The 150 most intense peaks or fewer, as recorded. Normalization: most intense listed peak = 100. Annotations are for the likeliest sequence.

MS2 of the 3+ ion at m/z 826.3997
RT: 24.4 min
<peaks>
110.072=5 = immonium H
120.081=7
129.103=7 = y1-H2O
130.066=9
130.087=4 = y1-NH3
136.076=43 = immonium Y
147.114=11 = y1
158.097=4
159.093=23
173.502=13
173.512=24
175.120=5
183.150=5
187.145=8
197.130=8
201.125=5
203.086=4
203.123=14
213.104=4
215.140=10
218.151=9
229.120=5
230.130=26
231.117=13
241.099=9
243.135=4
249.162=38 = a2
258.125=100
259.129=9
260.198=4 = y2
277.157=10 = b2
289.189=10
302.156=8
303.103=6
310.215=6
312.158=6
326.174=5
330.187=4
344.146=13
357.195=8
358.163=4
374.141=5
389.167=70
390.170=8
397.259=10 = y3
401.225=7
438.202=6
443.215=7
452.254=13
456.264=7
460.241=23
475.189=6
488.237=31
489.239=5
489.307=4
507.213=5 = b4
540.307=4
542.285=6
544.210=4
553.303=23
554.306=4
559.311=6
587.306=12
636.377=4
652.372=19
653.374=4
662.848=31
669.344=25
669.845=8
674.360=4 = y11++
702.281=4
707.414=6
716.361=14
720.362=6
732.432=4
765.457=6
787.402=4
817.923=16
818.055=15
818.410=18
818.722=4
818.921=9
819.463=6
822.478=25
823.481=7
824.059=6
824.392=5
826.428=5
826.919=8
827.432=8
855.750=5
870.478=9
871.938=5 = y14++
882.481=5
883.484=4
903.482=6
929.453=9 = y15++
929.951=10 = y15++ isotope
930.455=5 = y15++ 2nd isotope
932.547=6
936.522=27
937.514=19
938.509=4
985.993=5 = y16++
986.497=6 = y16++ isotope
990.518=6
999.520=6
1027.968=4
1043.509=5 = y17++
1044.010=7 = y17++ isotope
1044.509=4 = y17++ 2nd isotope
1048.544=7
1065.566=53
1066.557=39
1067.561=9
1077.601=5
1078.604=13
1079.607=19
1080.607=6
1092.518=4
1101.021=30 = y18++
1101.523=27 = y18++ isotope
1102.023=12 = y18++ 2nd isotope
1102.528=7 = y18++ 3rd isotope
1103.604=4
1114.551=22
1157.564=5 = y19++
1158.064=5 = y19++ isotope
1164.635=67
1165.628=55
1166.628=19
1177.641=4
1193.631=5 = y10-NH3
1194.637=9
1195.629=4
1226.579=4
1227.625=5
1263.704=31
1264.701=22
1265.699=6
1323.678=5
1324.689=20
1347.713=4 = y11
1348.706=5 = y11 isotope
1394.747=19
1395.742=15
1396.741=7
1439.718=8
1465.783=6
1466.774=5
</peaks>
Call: YLDDIDTMYHEESQNLIHLK
Estimated probability: 0.90
Competing matches: none close
PTMs: none
Mass error: +7.8 ppm
Explained intensity: 16%
Backbone bonds with an ion: 10 of 19
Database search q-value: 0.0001
Protein: Carbonic anhydrase (NCE103, P53615)
Location: 140-159
Measured neutral mass: 2476.177 Da

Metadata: The biological material was derived from Saccharomyces cerevisiae. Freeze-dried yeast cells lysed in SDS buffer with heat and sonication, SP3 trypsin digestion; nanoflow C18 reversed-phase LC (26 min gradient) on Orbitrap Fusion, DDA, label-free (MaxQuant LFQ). Sample conditions: method: nano C18 LC, Orbitrap Fusion DDA, label-free. The protease here was trypsin. Precursors were fragmented using HCD.